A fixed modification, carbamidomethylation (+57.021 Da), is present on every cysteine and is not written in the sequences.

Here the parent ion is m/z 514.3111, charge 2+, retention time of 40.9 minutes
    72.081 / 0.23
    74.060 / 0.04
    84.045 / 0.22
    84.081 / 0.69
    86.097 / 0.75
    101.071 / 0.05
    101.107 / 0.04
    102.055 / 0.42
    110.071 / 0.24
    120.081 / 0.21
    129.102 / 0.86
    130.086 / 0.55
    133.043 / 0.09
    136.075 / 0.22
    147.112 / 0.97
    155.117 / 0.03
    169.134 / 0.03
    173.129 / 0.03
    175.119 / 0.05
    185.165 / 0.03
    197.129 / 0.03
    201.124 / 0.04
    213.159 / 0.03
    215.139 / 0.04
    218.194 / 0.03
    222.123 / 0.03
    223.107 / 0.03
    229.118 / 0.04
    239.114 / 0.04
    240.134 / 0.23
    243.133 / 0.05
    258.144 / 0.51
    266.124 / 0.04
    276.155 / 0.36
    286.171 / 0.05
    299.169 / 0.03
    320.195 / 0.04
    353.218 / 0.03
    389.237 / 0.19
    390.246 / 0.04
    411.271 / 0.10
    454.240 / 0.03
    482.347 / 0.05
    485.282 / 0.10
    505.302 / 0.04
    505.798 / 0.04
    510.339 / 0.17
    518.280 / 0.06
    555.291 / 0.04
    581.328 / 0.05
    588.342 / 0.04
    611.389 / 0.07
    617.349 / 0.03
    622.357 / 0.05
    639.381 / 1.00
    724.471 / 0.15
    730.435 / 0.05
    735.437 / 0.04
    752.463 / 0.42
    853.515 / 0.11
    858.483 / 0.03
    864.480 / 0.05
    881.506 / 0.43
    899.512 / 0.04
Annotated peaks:
84.045	immonium E-H2O
84.081	immonium K-NH3
86.097	immonium L/I
101.071	immonium Q
101.107	immonium K
102.055	immonium E
129.102	y1-H2O+
130.086	y1-NH3+
147.112	y1+
155.117	b1+
201.124	int DL-CO
215.139	int LE-CO
229.118	int DL
243.133	int LE
258.144	y2-H2O+
276.155	y2+
320.195	b5++
389.237	y3+
411.271	b3+
505.302	prec-H2O++
505.798	prec-NH3++
611.389	a5+
617.349	y5+
622.357	b5-NH3+
639.381	b5+
724.471	a6+
735.437	b6-NH3+
752.463	b6+
853.515	a7+
864.480	b7-NH3+
881.506	b7+
Putative peptide: [+26.0157]-KKQDLLEK
Estimated confidence: 65%
Close rivals: none of these - 35%
Observed mass: 1026.608 Da

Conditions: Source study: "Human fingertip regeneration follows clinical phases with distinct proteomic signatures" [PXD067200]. Organism: Homo sapiens. Conditions of this sample: material: wound fluid; clinical group: fingertip amputation wound; treatment: silicone finger cap. Cleavage enzyme: trypsin. MS/MS acquired on Q Exactive HF.